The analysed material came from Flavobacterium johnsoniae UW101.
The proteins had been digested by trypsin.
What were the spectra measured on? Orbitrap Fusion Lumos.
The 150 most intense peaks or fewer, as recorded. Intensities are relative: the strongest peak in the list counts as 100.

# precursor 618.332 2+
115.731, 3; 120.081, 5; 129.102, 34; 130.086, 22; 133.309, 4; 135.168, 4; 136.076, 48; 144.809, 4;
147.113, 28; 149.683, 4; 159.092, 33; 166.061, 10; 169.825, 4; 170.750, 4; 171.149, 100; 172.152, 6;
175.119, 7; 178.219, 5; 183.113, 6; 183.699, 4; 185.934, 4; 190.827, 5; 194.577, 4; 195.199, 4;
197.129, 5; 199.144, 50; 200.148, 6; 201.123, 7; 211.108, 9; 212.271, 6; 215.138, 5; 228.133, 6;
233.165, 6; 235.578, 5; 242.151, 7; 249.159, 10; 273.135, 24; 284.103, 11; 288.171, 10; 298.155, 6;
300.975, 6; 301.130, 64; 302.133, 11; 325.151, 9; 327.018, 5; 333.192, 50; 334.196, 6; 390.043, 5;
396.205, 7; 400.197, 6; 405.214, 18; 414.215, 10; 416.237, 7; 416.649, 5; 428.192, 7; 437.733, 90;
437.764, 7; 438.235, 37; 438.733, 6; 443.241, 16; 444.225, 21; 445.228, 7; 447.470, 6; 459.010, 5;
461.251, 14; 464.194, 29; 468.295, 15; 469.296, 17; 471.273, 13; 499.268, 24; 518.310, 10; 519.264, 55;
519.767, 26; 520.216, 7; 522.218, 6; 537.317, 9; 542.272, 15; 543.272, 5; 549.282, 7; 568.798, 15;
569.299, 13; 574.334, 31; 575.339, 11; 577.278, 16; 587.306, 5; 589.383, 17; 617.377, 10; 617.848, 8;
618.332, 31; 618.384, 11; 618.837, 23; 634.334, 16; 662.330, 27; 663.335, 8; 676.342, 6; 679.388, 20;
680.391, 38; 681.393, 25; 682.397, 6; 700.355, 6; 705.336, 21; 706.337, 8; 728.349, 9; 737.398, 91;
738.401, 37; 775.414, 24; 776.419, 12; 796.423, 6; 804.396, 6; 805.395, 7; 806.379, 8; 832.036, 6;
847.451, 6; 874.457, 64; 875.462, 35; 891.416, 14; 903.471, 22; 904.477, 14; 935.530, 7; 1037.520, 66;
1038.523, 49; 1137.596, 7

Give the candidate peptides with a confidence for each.
VVYHYIQWK (99%)

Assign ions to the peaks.
129.102 y1-H2O, 130.086 y1-NH3, 136.076 imm. Y, 147.113 y1, 159.092 imm. W, 171.149 a2, 172.152 a2 isotope, 199.144 b2, 200.148 b2 isotope, 242.151 internal-IQ, 273.135 internal-YH-CO, 301.130 internal-YH, 302.133 internal-YH isotope, 333.192 y2, 334.196 y2 isotope, 400.197 internal-VYH, 405.214 internal-YIQ, 414.215 internal-HYI, 437.733 y6++, 438.235 y6++ isotope, 438.733 y6++ 2nd isotope, 443.241 y3-H2O, 444.225 y3-NH3, 445.228 y3-NH3 isotope, 461.251 y3, 464.194 internal-YHY, 471.273 a4, 499.268 b4, 519.264 y7++, 519.767 y7++ isotope, 542.272 internal-HYIQ, 543.272 internal-HYIQ isotope, 568.798 y8++, 569.299 y8++ isotope, 574.334 y4, 575.339 y4 isotope, 577.278 internal-YHYI, 618.332 parent++, 618.837 parent++ isotope, 634.334 a5, 662.330 b5, 663.335 b5 isotope, 737.398 y5, 738.401 y5 isotope, 775.414 b6, 776.419 b6 isotope, 874.457 y6, 875.462 y6 isotope, 903.471 b7, 904.477 b7 isotope, 1037.520 y7, 1038.523 y7 isotope

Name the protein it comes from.
Candidate deacetylase Carbohydrate esterase family 14 (Fjoh_4717, A5FAR1), residues 147 to 155.